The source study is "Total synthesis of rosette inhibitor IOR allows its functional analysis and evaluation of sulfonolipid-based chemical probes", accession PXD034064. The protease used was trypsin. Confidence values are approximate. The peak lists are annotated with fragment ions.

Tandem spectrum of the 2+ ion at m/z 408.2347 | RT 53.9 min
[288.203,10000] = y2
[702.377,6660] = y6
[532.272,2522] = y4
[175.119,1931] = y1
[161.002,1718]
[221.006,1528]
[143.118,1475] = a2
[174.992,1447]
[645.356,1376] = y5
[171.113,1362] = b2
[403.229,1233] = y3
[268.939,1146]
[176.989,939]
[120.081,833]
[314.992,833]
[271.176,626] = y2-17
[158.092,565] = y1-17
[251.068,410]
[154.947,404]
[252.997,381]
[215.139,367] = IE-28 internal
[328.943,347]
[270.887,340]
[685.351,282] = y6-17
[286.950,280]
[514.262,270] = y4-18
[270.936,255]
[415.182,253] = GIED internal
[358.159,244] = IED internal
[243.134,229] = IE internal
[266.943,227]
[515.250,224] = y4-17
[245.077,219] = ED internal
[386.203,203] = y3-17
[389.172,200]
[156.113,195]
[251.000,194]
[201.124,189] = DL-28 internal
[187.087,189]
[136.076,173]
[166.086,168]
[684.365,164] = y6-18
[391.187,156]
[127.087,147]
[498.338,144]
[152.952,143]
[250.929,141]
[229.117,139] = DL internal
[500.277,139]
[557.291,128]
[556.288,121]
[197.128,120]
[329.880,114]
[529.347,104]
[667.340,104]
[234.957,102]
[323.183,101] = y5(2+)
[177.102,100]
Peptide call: LGIEDLR
Assignment confidence: uncertain, 50%
Other contenders: IGIEDLR, uncertain, 50%
These differ only by I and L, which have the same mass.
Precursor neutral mass: 814.455 Da